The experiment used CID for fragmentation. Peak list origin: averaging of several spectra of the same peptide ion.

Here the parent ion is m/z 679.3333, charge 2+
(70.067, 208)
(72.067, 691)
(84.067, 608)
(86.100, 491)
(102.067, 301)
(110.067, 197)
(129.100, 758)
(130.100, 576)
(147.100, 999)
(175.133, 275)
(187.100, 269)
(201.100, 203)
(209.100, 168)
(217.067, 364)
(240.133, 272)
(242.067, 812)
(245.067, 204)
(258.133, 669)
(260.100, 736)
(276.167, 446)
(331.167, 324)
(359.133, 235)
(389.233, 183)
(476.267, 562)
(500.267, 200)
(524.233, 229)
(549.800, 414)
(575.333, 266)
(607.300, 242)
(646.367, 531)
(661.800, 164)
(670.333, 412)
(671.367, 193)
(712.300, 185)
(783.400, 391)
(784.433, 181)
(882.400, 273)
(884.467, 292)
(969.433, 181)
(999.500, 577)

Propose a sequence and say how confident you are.
GSDVDTHAVSLEK
Confidence: firm, 99%

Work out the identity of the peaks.
129.100 [y1-H2O], 242.067 [b3-H2O], 258.133 [y2-H2O], 389.233 [y3], 476.267 [y4], 500.267 [y9^2+], 549.800 [y10^2+], 575.333 [y5], 607.300 [y11^2+], 646.367 [y6], 670.333 [precursor-H2O^2+], 712.300 [b7], 783.400 [y7], 882.400 [b9], 884.467 [y8], 969.433 [b10], 999.500 [y9]